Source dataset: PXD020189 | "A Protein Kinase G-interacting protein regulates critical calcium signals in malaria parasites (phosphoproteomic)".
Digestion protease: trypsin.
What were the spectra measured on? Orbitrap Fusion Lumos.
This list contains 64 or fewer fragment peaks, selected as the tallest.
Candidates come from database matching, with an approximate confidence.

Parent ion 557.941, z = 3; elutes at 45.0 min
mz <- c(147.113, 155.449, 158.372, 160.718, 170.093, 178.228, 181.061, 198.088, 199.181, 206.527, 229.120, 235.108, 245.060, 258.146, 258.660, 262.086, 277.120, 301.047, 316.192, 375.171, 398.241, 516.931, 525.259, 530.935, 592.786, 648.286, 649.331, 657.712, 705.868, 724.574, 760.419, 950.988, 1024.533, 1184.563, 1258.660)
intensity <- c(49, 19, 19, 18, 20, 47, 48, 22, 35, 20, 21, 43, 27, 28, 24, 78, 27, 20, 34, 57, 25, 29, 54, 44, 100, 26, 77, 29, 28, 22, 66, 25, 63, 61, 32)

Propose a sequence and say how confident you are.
{"NM[+15.9949]LIC[+57.0215]TYENKIEK": "almost certain, 99%"}

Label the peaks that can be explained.
592.786 -> y9++; 262.086 -> b2+; 649.331 -> y10++; 760.419 -> y6+; 1024.533 -> y8+; 1184.563 -> y9+; 375.171 -> b3+; 147.113 -> y1+; 316.192 -> y5++; 258.146 -> y2-H2O+; 705.868 -> y11++; 245.060 -> b2-NH3+; 648.286 -> b5+; 198.088 -> b2-CH4SO+

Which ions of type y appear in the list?
y1, y5, y6, y8, y9, y10 and y11.